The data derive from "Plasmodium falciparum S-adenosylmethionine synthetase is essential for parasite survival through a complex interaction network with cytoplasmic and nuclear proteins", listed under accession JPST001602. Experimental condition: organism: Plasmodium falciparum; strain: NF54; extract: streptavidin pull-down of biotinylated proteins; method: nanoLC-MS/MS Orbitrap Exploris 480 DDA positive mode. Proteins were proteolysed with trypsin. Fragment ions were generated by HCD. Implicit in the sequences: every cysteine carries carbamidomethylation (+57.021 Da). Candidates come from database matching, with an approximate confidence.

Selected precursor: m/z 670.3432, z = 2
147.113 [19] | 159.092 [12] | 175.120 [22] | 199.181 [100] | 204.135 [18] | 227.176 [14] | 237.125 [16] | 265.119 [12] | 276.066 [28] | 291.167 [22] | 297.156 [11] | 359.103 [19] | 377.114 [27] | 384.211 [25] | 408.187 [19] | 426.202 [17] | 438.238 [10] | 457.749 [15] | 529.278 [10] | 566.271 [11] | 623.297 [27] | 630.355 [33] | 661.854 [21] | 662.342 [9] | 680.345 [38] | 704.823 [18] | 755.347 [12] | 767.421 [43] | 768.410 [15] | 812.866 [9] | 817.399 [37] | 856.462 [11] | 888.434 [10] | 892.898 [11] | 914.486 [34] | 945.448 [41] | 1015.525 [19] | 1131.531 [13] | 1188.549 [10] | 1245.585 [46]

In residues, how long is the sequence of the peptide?
Residues: 11.

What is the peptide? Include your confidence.
[Gln->pyro-Glu]-QNVTFHNEVLR (confident, 99%)

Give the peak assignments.
- 175.120: y1
- 297.156: a3
- 384.211: y6^2+
- 408.187: b4-18
- 426.202: b4
- 457.749: y7^2+
- 630.355: y5
- 767.421: y6
- 914.486: y7
- 1015.525: y8
Probable co-eluting peptide: IICDTYGGWGAHGGGAFSGK [z=3] - y1 147.113, y2 204.135, b2 227.176, y3 291.167, y4 438.238, y9 817.399, y10 888.434, y12 1131.531, y14 1245.585